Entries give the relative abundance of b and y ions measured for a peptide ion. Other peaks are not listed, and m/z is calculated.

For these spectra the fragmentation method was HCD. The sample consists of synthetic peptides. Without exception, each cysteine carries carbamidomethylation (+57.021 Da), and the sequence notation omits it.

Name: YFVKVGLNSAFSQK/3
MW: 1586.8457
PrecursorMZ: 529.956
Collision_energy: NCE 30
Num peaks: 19
147.113 26 y1
255.140 3 y4++
275.171 5 y2
311.139 53 b2
362.203 42 y3
509.272 66 y4
580.309 37 y5
589.830 68 y11++
637.371 21 b5
639.364 100 y12++
667.341 45 y6
694.392 8 b6
712.898 45 y13++
781.384 34 y7
894.468 13 y8
921.519 5 b8
951.489 63 y9
1050.558 71 y10
1178.653 5 y11

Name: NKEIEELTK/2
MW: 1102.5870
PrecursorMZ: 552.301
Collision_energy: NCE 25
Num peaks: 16
147.113 12 y1
243.145 29 b2
248.160 11 y2
361.245 7 y3
372.188 24 b3
479.248 1 b8++
485.272 8 b4
490.287 11 y4
495.279 32 y8++
614.314 7 b5
619.330 18 y5
732.414 46 y6
743.357 5 b6
856.441 7 b7
861.456 100 y7
957.489 7 b8

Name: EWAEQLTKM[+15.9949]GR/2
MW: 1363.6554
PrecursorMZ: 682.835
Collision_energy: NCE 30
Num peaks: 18
175.119 22 y1
232.140 24 y2
316.129 42 b2
379.176 28 y3
387.166 22 b3
425.234 20 y7++
489.755 27 y8++
507.271 34 y4
516.209 6 b4
525.274 100 y9++
608.318 93 y5
618.314 60 y10++
644.267 7 b5
721.403 75 y6
757.352 7 b6
849.461 56 y7
978.504 55 y8
1049.541 88 y9

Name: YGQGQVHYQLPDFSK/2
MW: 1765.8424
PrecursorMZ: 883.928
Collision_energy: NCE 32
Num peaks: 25
147.113 21 y1
221.092 5 b2
234.145 41 y2
349.151 12 b3
381.213 52 y3
406.172 5 b4
496.240 9 y4
534.231 5 b5
567.783 5 y9++
593.293 100 y5
633.299 11 b6
706.377 25 y6
709.857 9 y12++
770.358 32 b7
802.397 14 y14++
834.436 12 y7
933.421 21 b8
997.499 32 y8
1061.480 45 b9
1134.558 41 y9
1174.564 52 b10
1233.626 16 y10
1386.644 16 b12
1418.706 11 y12
1533.712 5 b13

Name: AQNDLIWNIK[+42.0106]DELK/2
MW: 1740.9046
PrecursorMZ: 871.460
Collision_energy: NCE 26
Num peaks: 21
147.113 3 y1
200.103 17 b2
260.197 4 y2
314.146 4 b3
389.239 4 y3
429.173 15 b4
504.266 9 y4
542.257 17 b5
655.341 12 b6
674.372 16 y5
787.456 9 y6
841.420 5 b7
901.499 33 y7
955.463 2 b8
1068.547 3 b9
1087.578 100 y8
1200.662 43 y9
1238.653 1 b10
1313.746 11 y10
1428.773 7 y11
1542.816 14 y12